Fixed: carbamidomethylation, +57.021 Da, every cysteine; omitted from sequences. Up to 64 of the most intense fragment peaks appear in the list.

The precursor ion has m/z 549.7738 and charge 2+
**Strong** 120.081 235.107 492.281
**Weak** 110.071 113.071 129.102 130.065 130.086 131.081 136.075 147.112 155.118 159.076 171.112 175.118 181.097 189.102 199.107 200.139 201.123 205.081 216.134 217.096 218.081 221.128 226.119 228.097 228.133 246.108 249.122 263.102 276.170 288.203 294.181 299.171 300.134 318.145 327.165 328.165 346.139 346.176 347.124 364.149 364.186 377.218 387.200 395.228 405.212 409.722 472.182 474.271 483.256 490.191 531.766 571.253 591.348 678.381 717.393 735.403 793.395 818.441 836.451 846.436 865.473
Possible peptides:
1. N[Deamidated]FTGSVPTFK (0.99)
Modifications: deamidation on N1; Chemical formula: C51H75N11O16; Calculated monoisotopic mass: 1097.5393 Da; Mass error: -5.7 ppm; Backbone bonds with an ion: 8 of 9; Source protein: Delta-1-pyrroline-5-carboxylate dehydrogenase, mitochondrial (ALDH4A1, P30038); Position in protein: 283-292; Organism: Homo sapiens; Neutral mass: 1097.533 Da
Marked peaks: [(235.107, "a2"), (492.281, "y4"), (120.081, "immonium F"), (735.403, "y7"), (836.451, "y8"), (294.181, "y2"), (263.102, "b2"), (474.271, "y4-H2O"), (147.112, "y1"), (678.381, "y6"), (328.165, "internal PTF-H2O"), (129.102, "y1-H2O"), (199.107, "internal PT"), (591.348, "y5"), (395.228, "y3"), (130.086, "y1-NH3"), (228.097, "internal TGS-H2O"), (181.097, "internal PT-H2O"), (276.170, "y2-H2O"), (346.176, "internal PTF"), (249.122, "internal FT"), (171.112, "internal PT-CO"), (483.256, "y9-H2O(2+)"), (159.076, "internal TG"), (346.139, "b3-H2O"), (490.191, "b5-H2O"), (364.149, "b3"), (818.441, "y8-H2O"), (377.218, "y3-H2O"), (246.108, "internal TGS"), (221.128, "internal FT-CO"), (347.124, "b3-NH3"), (717.393, "y7-H2O"), (131.081, "internal TG-CO"), (409.722, "y8-H2O(2+)")]

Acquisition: The sample was taken from Homo sapiens. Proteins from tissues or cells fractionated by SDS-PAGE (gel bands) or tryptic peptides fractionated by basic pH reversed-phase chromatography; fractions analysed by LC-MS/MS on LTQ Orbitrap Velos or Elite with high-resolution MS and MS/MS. Recorded for this sample: clinical group: histologically normal; time: adult; material: liver; extract: basic reversed-phase peptide fractionation; method: basic reversed-phase fractionation, LTQ Orbitrap Velos; fraction: 12. Fragmentation was done with HCD.